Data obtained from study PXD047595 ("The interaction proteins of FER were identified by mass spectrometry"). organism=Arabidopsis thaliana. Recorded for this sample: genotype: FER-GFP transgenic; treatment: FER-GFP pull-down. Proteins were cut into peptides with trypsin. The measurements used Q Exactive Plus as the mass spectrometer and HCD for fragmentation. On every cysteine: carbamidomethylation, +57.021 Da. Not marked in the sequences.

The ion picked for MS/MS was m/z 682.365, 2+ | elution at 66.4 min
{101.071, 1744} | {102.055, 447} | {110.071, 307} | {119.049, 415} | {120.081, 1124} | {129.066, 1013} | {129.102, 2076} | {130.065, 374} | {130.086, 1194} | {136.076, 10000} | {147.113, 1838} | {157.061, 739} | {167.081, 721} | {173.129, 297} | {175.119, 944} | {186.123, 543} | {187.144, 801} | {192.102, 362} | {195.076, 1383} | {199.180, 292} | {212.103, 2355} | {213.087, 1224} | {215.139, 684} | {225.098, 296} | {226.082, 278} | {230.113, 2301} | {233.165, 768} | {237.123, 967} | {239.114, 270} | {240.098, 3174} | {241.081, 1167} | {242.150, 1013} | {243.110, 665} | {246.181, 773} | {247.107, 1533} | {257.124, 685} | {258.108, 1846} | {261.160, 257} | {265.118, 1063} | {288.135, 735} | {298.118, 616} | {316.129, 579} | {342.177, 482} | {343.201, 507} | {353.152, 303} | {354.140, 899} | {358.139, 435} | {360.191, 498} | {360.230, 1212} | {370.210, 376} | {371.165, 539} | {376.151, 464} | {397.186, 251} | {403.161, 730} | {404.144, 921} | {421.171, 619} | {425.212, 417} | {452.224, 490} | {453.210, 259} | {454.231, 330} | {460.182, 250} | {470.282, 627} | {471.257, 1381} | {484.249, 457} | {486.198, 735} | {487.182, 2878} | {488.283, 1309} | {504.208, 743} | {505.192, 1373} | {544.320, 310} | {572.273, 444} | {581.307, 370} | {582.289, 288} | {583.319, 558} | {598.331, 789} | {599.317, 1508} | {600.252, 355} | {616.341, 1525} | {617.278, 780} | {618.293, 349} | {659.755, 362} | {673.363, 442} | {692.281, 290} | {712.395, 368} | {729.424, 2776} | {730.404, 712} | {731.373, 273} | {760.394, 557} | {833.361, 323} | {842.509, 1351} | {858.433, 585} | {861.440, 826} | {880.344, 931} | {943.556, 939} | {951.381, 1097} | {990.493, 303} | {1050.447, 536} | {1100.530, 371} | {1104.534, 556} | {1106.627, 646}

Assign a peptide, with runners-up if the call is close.
QEYTLLQQNVK (prob. 0.99)

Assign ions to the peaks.
147.113: y1+ | 246.181: y2+ | 488.283: y4+ | 616.341: y5+ | 729.424: y6+ | 842.509: y7+ | 943.556: y8+ | 1106.627: y9+ | 258.108: b2+ | 421.171: b3+ | 129.102: y1-H2O+ | 130.086: y1-NH3+ | 343.201: y3-NH3+ | 471.257: y4-NH3+ | 599.317: y5-NH3+ | 712.395: y6-NH3+ | 240.098: b2-H2O+ | 241.081: b2-NH3+ | 403.161: b3-H2O+ | 404.144: b3-NH3+ | 504.208: b4-H2O+ | 505.192: b4-NH3+ | 858.433: b7-H2O+ | 1100.530: b9-H2O+ | 101.071: a1+ | 230.113: a2+ | 673.363: parent-H2O++ | 187.144: internal TL-CO | 215.139: internal TL | 237.123: internal YT-CO | 242.150: internal LQ | 243.110: internal QN | 247.107: internal YT-H2O | 257.124: internal QQ | 265.118: internal YT | 342.177: internal QNV | 370.210: internal LQQ | 371.165: internal QQN | 484.249: internal LQQN | 102.055: E immonium | 136.076: Y immonium

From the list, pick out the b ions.
b2 and b3.